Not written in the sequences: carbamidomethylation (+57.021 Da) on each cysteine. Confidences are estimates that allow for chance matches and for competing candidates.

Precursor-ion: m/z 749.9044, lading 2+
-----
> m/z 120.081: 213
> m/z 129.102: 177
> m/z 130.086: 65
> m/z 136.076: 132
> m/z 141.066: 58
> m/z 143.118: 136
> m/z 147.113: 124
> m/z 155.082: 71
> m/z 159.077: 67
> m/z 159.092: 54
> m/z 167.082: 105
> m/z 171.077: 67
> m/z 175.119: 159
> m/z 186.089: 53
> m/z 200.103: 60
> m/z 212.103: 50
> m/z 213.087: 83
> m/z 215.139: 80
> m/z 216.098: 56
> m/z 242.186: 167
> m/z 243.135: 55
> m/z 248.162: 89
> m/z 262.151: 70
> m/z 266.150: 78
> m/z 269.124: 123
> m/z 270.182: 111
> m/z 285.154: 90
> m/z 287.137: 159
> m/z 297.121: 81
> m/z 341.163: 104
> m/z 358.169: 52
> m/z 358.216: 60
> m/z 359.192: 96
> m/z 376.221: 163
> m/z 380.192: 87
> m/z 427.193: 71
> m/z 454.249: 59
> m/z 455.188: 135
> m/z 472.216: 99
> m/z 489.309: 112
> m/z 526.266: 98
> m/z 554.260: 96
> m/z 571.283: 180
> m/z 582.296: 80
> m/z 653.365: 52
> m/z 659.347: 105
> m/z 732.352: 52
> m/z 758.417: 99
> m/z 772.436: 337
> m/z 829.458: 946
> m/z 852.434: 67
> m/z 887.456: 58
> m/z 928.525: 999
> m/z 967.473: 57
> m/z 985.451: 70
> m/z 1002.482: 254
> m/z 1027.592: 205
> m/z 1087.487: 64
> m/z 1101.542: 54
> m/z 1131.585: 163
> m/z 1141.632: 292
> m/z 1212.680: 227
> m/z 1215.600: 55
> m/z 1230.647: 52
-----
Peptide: ASQANVVGPWIQTK
P(correct): 99%
Calculated monoisotopic mass: 1497.7940 Da
Bonds covered: 11 of 13
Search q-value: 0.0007
Protein match: Alpha-actinin-4 (ACTN4, O43707)
Residues: 655-668
Taxon: Homo sapiens
Precursor neutral mass: 1497.794 Da
Peptide ends: one end was not made by the enzyme
What each peak is: 129.10 (y1-H2O+), 130.09 (y1-NH3+), 141.07 (b2-H2O+), 147.11 (y1+), 155.08 (int. GP), 159.08 (b2+), 159.09 (imm W), 186.09 (int. AN), 200.10 (int. QA), 216.10 (int. SQ), 248.16 (y2+), 269.12 (b3-H2O+), 285.15 (int. ANV), 287.14 (b3+), 341.16 (int. GPW), 358.17 (b4+), 358.22 (y3-H2O+), 359.19 (y3-NH3+), 376.22 (y3+), 454.25 (int. GPWI), 455.19 (b5-NH3+), 472.22 (b5+), 489.31 (y4+), 554.26 (b6-NH3+), 571.28 (b6+), 772.44 (y6+), 829.46 (y7+), 928.53 (y8+), 1027.59 (y9+), 1141.63 (y10+), 1212.68 (y11+)

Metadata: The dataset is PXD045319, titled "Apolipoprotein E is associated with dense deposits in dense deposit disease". The material is from Homo sapiens. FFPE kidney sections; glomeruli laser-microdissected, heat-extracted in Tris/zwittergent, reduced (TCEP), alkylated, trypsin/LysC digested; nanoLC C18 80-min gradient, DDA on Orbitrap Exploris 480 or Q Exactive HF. Sample conditions: material: laser-microdissected glomeruli (FFPE kidney biopsy). Protein digestion was performed with trypsin.